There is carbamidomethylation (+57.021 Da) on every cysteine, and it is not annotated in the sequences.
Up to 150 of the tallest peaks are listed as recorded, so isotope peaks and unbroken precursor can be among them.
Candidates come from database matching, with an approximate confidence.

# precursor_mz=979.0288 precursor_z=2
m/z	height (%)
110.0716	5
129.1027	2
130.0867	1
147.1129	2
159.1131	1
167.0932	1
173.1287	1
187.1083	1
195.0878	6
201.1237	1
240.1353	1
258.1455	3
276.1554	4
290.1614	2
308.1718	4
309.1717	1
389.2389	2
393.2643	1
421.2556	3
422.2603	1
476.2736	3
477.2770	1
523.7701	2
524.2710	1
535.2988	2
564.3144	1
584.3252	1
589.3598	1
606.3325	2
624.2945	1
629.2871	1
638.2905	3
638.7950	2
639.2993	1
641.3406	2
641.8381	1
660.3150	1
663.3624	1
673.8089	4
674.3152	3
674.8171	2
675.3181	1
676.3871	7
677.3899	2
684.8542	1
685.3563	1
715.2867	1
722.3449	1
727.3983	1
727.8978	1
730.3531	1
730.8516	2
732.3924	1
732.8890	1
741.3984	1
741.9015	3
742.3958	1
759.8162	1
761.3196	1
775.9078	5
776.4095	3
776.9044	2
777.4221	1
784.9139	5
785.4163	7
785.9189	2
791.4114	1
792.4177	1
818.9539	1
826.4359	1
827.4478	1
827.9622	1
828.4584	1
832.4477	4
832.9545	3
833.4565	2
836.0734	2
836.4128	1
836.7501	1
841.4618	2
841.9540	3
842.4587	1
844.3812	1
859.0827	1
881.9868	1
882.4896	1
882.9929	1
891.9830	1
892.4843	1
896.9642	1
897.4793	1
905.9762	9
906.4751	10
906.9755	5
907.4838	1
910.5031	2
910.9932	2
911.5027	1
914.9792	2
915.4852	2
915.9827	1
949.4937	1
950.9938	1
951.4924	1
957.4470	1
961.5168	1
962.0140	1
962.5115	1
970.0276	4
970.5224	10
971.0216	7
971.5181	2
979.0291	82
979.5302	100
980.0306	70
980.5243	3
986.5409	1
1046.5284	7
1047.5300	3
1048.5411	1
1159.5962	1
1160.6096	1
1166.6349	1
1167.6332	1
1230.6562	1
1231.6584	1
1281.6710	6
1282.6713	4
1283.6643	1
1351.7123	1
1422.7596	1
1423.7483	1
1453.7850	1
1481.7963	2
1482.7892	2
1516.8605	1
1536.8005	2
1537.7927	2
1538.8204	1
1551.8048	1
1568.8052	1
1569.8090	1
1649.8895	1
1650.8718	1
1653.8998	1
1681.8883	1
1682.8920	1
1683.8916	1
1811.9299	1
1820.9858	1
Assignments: 147.1129 (y(1) +K); 276.1554 (y(2) +E); 389.2389 (y(3) +I); 476.2736 (y(4) +S); 589.3598 (y(5) +L); 676.3871 (y(6) +S); 791.4114 (y(7) +D); 1351.7123 (y(12)); 1422.7596 (y(13) +A); 1536.8005 (y(14) +N); 1649.8895 (y(15) +I); 881.9868 (y(16) 2+ +L); 910.5031 (y(17) 2+ +G); 195.0878 (b(2) +HG); 308.1718 (b(3) +L); 421.2556 (b(4) +I); 535.2988 (b(5) +N); 606.3325 (b(6) +A); 663.3624 (b(7) +G); 1166.6349 (b(11)); 1281.6710 (b(12) +D); 641.3406 (b(12) 2+); 684.8542 (b(13) 2+ +S); 1481.7963 (b(14) +L); 741.3984 (b(14) 2+); 1568.8052 (b(15) +S); 784.9139 (b(15) 2+); 1681.8883 (b(16) +I); 841.4618 (b(16) 2+); 905.9762 (b(17) 2+ +E); 129.1027 (y(1)-H2O); 130.0867 (y(1)-NH3); 258.1455 (y(2)-H2O); 290.1614 (b(3)-H2O); 732.3924 (b(14)-H2O 2+); 1551.8048 (b(15)-NH3); 775.9078 (b(15)-H2O 2+); 832.4477 (b(16)-H2O 2+); 896.9642 (b(17)-H2O 2+); 167.0932 (a(2)); 393.2643 (a(4)); 1453.7850 (a(14)); 1653.8998 (a(16)); 970.0276 (p-H2O 2+); 970.5224 (p-NH3 2+); 979.0291 (p 2+); 173.1287 (internal-SL-CO); 201.1237 (internal-SL); 110.0716 (H immonium); 422.2603 (b(4) isotope); 477.2770 (y(4) isotope); 641.8381 (b(12) 2+ isotope); 677.3899 (y(6) isotope); 685.3563 (b(13) 2+ isotope); 732.8890 (b(14)-H2O 2+ isotope); 776.4095 (b(15)-H2O 2+ isotope); 776.9044 (b(15)-H2O 2+ 2nd isotope); 785.4163 (b(15) 2+ isotope); 785.9189 (b(15) 2+ 2nd isotope); 792.4177 (y(7) isotope); 832.9545 (b(16)-H2O 2+ isotope); 833.4565 (b(16)-H2O 2+ 2nd isotope); 882.4896 (y(16) 2+ isotope); 882.9929 (y(16) 2+ 2nd isotope); 906.4751 (b(17) 2+ isotope); 906.9755 (b(17) 2+ 2nd isotope); 907.4838 (b(17) 2+ 3rd isotope); 971.0216 (p-NH3 2+ isotope); 971.5181 (p-NH3 2+ 2nd isotope); 979.5302 (p 2+ isotope); 980.0306 (p 2+ 2nd isotope); 980.5243 (p 2+ 3rd isotope); 1167.6332 (b(11) isotope); 1282.6713 (b(12) isotope); 1283.6643 (b(12) 2nd isotope); 1482.7892 (b(14) isotope); 1537.7927 (y(14) isotope); 1569.8090 (b(15) isotope); 1682.8920 (b(16) isotope); 1683.8916 (b(16) 2nd isotope)
Peptide: HGLINAGYRAIDSLSIEK (99%)
Chemical formula: C86H141N25O27
Monoisotopic mass: 1956.0429 Da
Error: +0.1 ppm
Matched intensity: 86%
Backbone bonds with an ion: 14 of 17
Protein: Sarcosine dehydrogenase, mitochondrial (SARDH, Q9UL12)
Taxon: Homo sapiens

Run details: Sampled organism(s): Homo sapiens. Conditions of this sample: method: Q Exactive, LC-MS/MS. Peptides were generated by digestion with trypsin. Frag. method: HCD.